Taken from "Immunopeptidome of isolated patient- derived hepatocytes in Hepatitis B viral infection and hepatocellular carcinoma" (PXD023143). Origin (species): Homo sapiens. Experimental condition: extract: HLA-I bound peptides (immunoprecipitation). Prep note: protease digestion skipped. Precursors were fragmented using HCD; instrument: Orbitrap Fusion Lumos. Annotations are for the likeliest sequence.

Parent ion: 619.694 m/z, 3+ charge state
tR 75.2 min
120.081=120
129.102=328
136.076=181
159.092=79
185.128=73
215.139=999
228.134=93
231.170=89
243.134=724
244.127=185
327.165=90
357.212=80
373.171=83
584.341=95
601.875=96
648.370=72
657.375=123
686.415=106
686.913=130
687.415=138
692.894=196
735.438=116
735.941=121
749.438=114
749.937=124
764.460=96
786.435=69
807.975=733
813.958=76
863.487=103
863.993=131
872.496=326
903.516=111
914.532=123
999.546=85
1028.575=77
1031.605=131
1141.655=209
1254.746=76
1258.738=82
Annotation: y2 at 231.170, y9 at 903.516, y10 at 1031.605, y12 at 1258.738, y13++ at 686.415, y14++ at 735.941, y15++ at 764.460, y16++ at 807.975, y17++ at 872.496, b2 at 243.134, b16++ at 813.958, y17-H2O++ at 863.487, a2 at 215.139, int AL at 185.128, int IN at 228.134, int KD at 244.127, int LKD at 357.212, int ESGV at 373.171, y13++ iso1 at 686.913, y13++ iso2 at 687.415, y17-H2O++ iso1 at 863.993
Potential peptides:
- IESGVINLKDATSKVALV, firm
Molecular formula: C82H145N21O27 | Matched intensity: 66% | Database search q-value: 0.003 | Protein's organism: Homo sapiens | Neutral mass: 1856.060 Da